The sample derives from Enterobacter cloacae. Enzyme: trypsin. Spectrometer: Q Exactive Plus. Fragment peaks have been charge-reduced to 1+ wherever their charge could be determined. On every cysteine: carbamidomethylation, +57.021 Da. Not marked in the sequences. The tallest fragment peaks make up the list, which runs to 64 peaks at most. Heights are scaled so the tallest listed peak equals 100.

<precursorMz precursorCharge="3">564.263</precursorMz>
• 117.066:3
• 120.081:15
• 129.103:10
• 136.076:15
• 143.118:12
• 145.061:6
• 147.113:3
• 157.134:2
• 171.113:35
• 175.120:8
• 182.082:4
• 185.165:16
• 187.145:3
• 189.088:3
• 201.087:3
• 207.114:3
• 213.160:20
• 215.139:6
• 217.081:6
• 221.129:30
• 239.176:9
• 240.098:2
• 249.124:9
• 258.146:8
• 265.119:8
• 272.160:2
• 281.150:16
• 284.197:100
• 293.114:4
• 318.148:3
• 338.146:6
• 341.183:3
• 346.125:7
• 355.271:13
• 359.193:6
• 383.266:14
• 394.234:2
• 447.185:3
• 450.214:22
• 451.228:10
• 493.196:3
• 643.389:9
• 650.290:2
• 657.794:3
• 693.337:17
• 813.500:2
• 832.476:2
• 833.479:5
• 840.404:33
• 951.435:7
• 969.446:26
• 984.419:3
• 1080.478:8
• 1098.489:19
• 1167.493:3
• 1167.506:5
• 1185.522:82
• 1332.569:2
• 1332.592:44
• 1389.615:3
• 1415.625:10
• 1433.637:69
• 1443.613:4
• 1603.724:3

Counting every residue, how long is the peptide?
Residues: 15.

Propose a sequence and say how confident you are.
{"SGITFSEEFKDSGMR": 0.99}

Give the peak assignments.
a2 117.066; imm F 120.081; GI-CO internal 143.118; b2 145.061; GI internal 171.113; y1 175.120; IT-CO internal 187.145; SE-CO internal 189.088; IT internal 215.139; SE internal 217.081; TF-CO internal 221.129; TF internal 249.124; b3 258.146; GIT internal 272.160; b4-H2O 341.183; SEE internal 346.125; b4 359.193; y4 450.214; FSEE internal 493.196; y11-H2O^2 657.794; y6 693.337; y7 840.404; y8-H2O 951.435; y8 969.446; y9-H2O 1080.478; y9 1098.489; y10-H2O 1167.506; y10 1185.522; y11 1332.592; y12-H2O 1415.625; y12 1433.637